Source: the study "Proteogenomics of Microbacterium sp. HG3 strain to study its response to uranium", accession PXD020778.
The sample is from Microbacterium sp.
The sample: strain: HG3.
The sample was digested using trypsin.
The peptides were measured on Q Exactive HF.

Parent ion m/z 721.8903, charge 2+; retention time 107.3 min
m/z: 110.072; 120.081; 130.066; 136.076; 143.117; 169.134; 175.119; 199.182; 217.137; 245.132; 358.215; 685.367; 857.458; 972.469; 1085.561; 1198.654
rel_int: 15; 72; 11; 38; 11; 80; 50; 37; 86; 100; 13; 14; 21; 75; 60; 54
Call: LMLLDTASLYFR (confident)
PTMs: none
Molecular formula: C67H107N15O18S
Calculated monoisotopic mass: 1441.7639 Da
Share of listed intensity explained: 79%
Backbone bonds with an ion: 6 of 11
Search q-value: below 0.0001
Precursor neutral mass: 1441.766 Da
Assignments:
120.081	imm F
136.076	imm Y
175.119	y1+
217.137	a2+
245.132	b2+
358.215	b3+
685.367	y5+
857.458	y7+
972.469	y8+
1085.561	y9+
1198.654	y10+